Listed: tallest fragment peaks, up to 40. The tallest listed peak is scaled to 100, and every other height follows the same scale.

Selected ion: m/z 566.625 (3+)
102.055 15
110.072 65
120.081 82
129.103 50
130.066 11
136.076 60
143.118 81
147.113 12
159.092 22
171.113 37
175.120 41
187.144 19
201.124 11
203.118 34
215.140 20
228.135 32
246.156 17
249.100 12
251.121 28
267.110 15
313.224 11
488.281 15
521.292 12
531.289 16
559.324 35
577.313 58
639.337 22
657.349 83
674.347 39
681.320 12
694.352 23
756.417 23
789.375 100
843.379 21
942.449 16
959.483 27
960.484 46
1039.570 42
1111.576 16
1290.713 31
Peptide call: FMEHLANVVHTFPR
Certainty: high
PTMs: none
Theoretical neutral mass: 1696.8508 Da
Matched intensity: 33%
Cleavages seen: 5 of 13
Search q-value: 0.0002
Taxon: Trypanosoma brucei
Stretches of unproven order: F1-E3, H4-N7, H10-P13
Marked peaks: 102.055 -> Imm-E, 110.072 -> Imm-H, 120.081 -> Imm-F, 175.120 -> y1, 251.121 -> a2, 639.337 -> y5-H2O, 657.349 -> y5, 756.417 -> y6, 843.379 -> b7, 942.449 -> b8, 1290.713 -> y11

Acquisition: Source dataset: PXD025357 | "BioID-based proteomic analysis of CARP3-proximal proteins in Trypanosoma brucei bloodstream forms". Sample from Trypanosoma brucei. Conditions of this sample: material: cells; time: bloodstream form. Proteins were digested with trypsin. What were the spectra measured on? Q Exactive. Fragment m/z values are singly charged equivalents where a charge could be assigned, and as recorded otherwise.